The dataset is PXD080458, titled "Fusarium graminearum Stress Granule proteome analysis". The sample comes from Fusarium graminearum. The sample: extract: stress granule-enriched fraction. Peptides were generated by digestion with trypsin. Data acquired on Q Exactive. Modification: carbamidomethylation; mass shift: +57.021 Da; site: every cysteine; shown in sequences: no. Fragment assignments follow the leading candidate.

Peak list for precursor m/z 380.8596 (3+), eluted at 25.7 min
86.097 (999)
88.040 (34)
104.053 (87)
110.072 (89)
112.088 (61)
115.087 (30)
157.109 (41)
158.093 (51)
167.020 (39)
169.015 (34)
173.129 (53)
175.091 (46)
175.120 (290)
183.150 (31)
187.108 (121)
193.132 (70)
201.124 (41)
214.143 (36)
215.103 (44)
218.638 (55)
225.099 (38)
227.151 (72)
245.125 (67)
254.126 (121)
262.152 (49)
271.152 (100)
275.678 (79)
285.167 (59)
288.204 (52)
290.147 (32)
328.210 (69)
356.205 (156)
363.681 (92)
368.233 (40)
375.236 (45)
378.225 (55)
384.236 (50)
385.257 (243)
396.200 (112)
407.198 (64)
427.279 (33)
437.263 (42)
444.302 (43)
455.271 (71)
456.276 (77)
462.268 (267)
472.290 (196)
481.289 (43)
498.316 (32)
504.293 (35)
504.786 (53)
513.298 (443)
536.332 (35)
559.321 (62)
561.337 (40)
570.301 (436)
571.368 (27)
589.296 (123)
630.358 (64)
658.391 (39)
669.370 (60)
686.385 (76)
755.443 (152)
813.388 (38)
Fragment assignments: y1 (175.120), y2 (290.147), y5 (589.296), y6^2 (363.681), y7 (813.388), y7^2 (407.198), y1-H2O (157.109), y1-NH3 (158.093), a2 (201.124), Imm-L/I (86.097), Imm-D (88.040), Imm-H (110.072), Imm-R-NH3 (112.088)
Peptide matches: {"IDVSHGLEDR": "high"}
Cleavages seen: 5 of 9; Source protein: Small ribosomal subunit protein mS23 (FUG_LOCUS55152, A0A4E9DKH5); Residues: 204-213; Species: Gibberella zeae; Measured neutral mass: 1139.557 Da; Order taken from the database: I1-V3, G6-E8
Probable second peptide in the scan: INRPPVSLSR, 3+, precursor 380.23. Ions: y2 (262.152), y3 (375.236), b3 (384.236), y4 (462.268), b4 (481.289), y5 (561.337), y6 (658.391), y7 (755.443)